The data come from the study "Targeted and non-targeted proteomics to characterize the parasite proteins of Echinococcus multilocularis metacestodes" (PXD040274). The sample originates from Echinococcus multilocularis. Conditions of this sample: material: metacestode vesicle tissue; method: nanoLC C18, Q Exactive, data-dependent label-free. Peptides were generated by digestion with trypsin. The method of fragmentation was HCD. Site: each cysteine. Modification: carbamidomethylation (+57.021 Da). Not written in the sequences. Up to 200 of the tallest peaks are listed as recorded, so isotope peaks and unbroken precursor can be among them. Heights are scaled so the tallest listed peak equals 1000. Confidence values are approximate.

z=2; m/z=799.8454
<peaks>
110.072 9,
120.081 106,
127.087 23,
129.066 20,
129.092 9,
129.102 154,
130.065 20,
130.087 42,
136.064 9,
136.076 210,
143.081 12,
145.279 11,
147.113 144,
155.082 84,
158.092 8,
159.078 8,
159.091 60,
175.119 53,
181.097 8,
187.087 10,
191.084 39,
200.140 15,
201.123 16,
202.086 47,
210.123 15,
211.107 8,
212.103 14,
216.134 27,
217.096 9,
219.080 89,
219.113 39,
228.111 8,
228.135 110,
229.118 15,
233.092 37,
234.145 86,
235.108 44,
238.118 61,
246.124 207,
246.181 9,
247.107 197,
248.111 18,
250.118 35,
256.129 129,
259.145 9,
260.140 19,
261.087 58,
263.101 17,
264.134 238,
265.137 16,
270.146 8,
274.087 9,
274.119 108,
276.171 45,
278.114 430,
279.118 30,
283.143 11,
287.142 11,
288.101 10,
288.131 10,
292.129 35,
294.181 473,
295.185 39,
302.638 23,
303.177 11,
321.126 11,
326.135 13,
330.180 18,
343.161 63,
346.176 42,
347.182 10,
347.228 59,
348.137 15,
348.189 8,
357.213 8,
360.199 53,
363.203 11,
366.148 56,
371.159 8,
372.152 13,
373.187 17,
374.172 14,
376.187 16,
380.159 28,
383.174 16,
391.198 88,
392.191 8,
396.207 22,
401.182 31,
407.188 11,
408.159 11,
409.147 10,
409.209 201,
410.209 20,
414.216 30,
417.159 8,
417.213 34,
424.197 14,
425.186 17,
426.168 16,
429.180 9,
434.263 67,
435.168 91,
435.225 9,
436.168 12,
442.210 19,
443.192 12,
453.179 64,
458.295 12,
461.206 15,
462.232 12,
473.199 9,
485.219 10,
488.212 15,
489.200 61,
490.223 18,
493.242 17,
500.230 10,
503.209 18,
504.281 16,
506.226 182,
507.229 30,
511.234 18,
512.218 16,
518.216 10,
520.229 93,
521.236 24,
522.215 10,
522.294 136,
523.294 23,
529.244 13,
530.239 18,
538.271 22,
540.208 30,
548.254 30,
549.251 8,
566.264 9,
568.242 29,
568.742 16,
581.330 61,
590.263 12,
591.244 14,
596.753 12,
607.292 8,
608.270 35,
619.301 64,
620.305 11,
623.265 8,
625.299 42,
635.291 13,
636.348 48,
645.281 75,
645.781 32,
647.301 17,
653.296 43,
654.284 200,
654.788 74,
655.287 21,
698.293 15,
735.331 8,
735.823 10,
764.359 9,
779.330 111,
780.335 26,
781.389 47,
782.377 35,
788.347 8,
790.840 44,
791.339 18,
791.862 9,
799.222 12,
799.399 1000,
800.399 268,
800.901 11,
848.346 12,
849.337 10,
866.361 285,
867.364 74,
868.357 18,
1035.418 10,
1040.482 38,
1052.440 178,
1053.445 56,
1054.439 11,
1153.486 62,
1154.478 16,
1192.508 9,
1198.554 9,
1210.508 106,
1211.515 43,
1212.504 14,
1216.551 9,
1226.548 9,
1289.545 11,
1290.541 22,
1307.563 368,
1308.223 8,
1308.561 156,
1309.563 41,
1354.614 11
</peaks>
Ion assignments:
175.12,y1 +R
303.18,y2 +Q
360.20,y3 +G
520.23,y4 +C
619.30,y5 +V
779.33,y6 +C
866.36,y7 +S
1052.44,y8 +W
1153.49,y9 +T
1210.51,y10 +G
1307.56,y11 +P
654.28,y11(2+)
735.82,y12(2+) +Y
292.13,b2 +QY
158.09,y1-NH3
848.35,y7-H2O
849.34,y7-NH3
1035.42,y8-NH3
568.24,y9-H2O(2+)
1192.51,y10-H2O
596.75,y10-H2O(2+)
1289.55,y11-H2O
1290.54,y11-NH3
645.28,y11-H2O(2+)
274.12,b2-H2O
372.15,b3-NH3
429.18,b4-NH3
529.24,b5-H2O
264.13,a2
790.84,p-H2O(2+)
238.12,internal PGT-H2O
256.13,internal PGT
442.21,internal PGTW
136.08,imm Y
159.09,imm W
265.14,a2 13C
521.24,y4 13C
568.74,y9-H2O(2+) 13C
620.31,y5 13C
645.78,y11-H2O(2+) 13C
654.79,y11(2+) 13C
655.29,y11(2+) 13C2
780.34,y6 13C
791.34,p-H2O(2+) 13C
867.36,y7 13C
1053.45,y8 13C
1054.44,y8 13C2
1211.52,y10 13C
1308.56,y11 13C
1309.56,y11 13C2
Best candidate: QYPGTWSCVCGQR (confidence 0.99)
Calculated mass: 1597.6766 Da
Error: -0.2 ppm
Backbone bonds with an ion: 12 of 12
Protein match: Dynein light chain (EmuJ_000683300, A0A068YAT4)
Residues: 59-71
Observed mass: 1597.676 Da
Residues the ladder does not order: none